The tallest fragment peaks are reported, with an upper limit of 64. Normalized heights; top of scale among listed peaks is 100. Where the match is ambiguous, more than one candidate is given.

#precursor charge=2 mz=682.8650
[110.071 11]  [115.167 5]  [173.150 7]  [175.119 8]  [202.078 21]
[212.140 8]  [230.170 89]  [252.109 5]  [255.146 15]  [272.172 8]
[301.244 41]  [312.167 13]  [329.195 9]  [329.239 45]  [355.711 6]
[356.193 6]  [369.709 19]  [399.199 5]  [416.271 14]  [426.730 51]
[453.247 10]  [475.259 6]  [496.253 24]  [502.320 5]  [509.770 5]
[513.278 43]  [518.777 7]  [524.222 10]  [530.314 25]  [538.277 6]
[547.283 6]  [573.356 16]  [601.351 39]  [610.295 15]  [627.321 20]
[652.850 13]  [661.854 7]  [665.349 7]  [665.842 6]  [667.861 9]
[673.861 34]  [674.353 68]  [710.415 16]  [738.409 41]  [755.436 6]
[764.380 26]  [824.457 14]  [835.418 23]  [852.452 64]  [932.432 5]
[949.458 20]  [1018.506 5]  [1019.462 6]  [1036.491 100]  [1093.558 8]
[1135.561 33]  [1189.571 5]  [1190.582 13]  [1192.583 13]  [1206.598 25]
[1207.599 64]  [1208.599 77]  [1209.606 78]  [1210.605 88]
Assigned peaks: 175.119 [y(1) +R], 272.172 [y(2) +P], 329.195 [y(3) +G], 513.278 [y(5) +PS], 627.321 [y(6) +N], 764.380 [y(7) +H], 835.418 [y(8) +A], 949.458 [y(9) +N], 1036.491 [y(10) +S], 329.239 [b(1) +(+229.16)-V], 416.271 [b(2) +S], 530.314 [b(3) +N], 601.351 [b(4) +A], 738.409 [b(5) +H], 369.709 [b(5)(2+)], 852.452 [b(6) +N], 426.730 [b(6)(2+)], 475.259 [b(7)(2+) +P], 518.777 [b(8)(2+) +S], 1093.558 [b(9) +G], 547.283 [b(9)(2+)], 255.146 [y(2)-NH3], 312.167 [y(3)-NH3], 399.199 [y(4)-NH3], 496.253 [y(5)-NH3], 610.295 [y(6)-NH3], 932.432 [y(9)-NH3], 1019.462 [y(10)-NH3], 509.770 [b(8)-H2O(2+)], 538.277 [b(9)-H2O(2+)], 301.244 [a(1)], 502.320 [a(3)], 573.356 [a(4)], 710.415 [a(5)], 824.457 [a(6)], 673.861 [parent-H2O(2+)], 674.353 [parent-NH3(2+)], 252.109 [int(HN)], 110.071 [immonium H], 230.170 [intact tag]
Best candidate: (+229.16)-VSNAHNPSGPR (very high)
Molecular formula: C54[13C]4H94N19[15N]O18; Calculated monoisotopic mass: 1363.7160 Da; Intensity explained: 65%; Bond coverage: 10 of 10; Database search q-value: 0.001

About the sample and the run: organism=Chryseobacterium sp. P567. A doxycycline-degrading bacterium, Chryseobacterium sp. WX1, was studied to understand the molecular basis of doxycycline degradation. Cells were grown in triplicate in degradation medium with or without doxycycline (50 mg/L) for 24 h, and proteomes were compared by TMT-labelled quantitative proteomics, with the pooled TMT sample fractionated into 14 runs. Experimental condition: strain: WX1; material: cells; time: 24 h; medium: doxycycline degradation medium. The digest was prepared with trypsin. Mass spectrometer: Orbitrap Exploris 480. Fragmentation method: HCD.